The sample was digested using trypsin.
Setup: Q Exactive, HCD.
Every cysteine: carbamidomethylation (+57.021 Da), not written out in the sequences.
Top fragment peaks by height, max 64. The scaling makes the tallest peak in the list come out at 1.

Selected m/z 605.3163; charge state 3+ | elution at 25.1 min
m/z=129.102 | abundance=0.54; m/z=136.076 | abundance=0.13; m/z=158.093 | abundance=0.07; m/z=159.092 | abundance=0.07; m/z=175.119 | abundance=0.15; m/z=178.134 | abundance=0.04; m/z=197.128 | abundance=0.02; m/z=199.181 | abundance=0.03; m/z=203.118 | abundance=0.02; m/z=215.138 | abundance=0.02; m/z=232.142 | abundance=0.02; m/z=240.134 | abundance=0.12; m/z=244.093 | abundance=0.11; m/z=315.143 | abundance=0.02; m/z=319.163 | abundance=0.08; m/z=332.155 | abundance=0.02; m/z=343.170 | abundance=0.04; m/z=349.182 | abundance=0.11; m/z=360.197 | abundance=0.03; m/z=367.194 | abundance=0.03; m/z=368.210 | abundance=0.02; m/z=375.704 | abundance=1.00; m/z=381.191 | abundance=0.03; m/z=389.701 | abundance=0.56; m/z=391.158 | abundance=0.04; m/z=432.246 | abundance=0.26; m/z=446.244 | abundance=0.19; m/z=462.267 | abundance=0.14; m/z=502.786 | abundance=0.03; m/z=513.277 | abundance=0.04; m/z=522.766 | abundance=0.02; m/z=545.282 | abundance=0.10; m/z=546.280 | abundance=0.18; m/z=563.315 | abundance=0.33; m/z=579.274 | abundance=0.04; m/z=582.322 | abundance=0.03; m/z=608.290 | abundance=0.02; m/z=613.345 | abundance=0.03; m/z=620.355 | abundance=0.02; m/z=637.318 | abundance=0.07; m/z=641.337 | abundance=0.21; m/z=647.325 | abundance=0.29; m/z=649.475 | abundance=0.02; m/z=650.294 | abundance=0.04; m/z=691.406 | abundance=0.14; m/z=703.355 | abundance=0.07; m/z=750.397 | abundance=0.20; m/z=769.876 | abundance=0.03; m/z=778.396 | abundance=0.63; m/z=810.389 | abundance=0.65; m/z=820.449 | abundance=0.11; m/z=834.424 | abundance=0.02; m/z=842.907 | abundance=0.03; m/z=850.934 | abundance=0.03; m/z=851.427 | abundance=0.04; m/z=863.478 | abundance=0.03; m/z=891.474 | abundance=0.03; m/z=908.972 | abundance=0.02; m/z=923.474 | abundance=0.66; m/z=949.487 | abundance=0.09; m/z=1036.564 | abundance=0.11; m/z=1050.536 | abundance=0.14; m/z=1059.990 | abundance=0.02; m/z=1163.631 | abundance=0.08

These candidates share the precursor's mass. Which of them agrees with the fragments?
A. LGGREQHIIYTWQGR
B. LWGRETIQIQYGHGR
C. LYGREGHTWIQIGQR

A, LGGREQHIIYTWQGR. Matched b and y ions per candidate: 16 for A, 4 for B and 3 for C.

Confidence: 90%
Fragment ions: imm Y at 136.076 | y1-NH3 at 158.093 | imm W at 159.092 | y1 at 175.119 | y2 at 232.142 | internal WQ at 315.143 | y3-NH3 at 343.170 | y3 at 360.197 | b7-NH3^2 at 381.191 | b7^2 at 389.701 | b8^2 at 446.244 | b9^2 at 502.786 | b5 at 513.277 | y4 at 546.280 | a6 at 613.345 | b6 at 641.337 | y5 at 647.325 | a7 at 750.397 | b7 at 778.396 | y6 at 810.389 | y14^2 at 850.934 | b8 at 891.474 | y7 at 923.474 | y8 at 1036.564